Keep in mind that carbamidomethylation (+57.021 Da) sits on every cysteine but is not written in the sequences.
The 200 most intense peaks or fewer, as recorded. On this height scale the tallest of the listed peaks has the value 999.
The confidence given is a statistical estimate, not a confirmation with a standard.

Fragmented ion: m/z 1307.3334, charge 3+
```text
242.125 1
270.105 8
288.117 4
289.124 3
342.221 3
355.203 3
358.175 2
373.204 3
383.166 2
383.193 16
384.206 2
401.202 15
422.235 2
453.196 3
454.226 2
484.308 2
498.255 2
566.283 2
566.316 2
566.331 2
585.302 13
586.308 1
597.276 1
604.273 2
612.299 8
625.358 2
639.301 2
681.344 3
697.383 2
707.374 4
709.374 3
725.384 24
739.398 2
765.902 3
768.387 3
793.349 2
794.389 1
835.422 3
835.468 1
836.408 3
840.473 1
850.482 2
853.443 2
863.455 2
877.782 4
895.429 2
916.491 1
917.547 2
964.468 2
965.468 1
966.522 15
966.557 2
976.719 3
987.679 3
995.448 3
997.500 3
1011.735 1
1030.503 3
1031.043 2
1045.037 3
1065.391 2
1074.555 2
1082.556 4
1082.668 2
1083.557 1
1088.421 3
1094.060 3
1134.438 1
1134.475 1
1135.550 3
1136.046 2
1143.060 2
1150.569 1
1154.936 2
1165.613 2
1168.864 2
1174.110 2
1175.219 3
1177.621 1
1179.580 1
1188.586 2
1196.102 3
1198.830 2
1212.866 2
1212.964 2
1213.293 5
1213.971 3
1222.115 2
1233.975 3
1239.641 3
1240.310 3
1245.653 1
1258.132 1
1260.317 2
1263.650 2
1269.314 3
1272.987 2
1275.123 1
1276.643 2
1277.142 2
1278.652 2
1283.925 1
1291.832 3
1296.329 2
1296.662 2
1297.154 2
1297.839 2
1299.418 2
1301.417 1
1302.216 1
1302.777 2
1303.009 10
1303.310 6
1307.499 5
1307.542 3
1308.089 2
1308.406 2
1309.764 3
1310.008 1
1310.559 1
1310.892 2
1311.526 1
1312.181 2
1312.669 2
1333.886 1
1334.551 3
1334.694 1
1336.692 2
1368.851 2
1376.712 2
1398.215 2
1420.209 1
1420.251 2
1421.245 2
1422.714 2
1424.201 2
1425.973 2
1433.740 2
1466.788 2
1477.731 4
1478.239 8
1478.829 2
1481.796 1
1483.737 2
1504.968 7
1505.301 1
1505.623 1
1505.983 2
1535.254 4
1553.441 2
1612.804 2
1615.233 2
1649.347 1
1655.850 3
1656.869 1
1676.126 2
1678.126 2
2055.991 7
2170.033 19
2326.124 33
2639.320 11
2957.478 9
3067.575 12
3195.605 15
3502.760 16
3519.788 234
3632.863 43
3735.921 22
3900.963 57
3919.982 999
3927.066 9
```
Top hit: DATLPNLQLDSISLLGVNGAHCTPVGTTSAFAIYQFK
Estimated confidence: 0.90
Other possibilities: none
Theoretical neutral mass: 3918.9826 Da | Error: -1.1 ppm | Matched intensity: 79% | Bond coverage: 19 of 36 | Neutral mass: 3918.978 Da
Identified fragments: b3-H2O+ at 270.105 | b3+ at 288.117 | a4+ at 373.204 | b4-H2O+ at 383.193 | b4+ at 401.202 | y3+ at 422.235 | b5+ at 498.255 | int PNLQL at 566.331 | y4+ at 585.302 | y4+ isotope at 586.308 | b6+ at 612.299 | a7+ at 697.383 | b7-H2O+ at 707.374 | b7+ at 725.384 | b8-H2O+ at 835.422 | b8-NH3+ at 836.408 | b8+ at 853.443 | y7+ at 916.491 | y17++ at 964.468 | b9+ at 966.522 | y9+ at 1074.555 | b11-H2O+ at 1150.569 | b23++ at 1196.102 | b12-H2O+ at 1263.650 | y11+ at 1276.643 | y26++ at 1376.712 | y28++ at 1477.731 | y28++ isotope at 1478.239 | y19+ at 2055.991 | y20+ at 2170.033 | y22+ at 2326.124 | y25+ at 2639.320 | y30+ at 3195.605 | y33-NH3+ at 3502.760 | y33+ at 3519.788 | y34+ at 3632.863 | p+ at 3919.982

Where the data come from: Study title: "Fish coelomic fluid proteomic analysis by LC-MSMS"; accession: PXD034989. Protein cleavage by trypsin. MS/MS acquired on timsTOF Pro.